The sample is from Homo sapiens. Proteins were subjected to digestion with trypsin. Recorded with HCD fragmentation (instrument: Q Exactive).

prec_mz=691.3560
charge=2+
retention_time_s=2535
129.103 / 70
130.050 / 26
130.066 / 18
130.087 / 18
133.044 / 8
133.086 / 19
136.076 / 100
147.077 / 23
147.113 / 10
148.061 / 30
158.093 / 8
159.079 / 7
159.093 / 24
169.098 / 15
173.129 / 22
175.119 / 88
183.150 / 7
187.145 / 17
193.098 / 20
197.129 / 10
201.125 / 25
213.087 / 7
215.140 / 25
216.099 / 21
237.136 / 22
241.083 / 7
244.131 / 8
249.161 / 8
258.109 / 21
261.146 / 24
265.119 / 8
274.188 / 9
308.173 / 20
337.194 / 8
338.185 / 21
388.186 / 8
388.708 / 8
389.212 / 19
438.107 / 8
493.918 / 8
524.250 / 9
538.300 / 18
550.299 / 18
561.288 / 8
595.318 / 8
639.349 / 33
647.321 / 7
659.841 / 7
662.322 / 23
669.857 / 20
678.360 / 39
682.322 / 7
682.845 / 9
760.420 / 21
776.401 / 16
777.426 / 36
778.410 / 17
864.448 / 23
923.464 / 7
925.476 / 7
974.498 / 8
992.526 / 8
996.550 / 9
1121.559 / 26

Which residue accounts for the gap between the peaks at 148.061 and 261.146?
Difference 113.085, in line with leucine or isoleucine (L/I) (residue mass 113.084).

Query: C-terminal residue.
Glutamate, i.e. E.

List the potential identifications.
{"VHALEQVSQELE": "near certain, 99%"}

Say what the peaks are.
130.050 is y(1)-H2O, 148.061 is y(1), 237.136 is b(2), 261.146 is y(2), 308.173 is b(3), 389.212 is b(7)++, 550.299 is b(5), 561.288 is b(10)++, 678.360 is b(6), 682.845 is precursor-NH3++, 777.426 is b(7), 864.448 is b(8), 974.498 is b(9)-H2O, 992.526 is b(9), 1121.559 is b(10)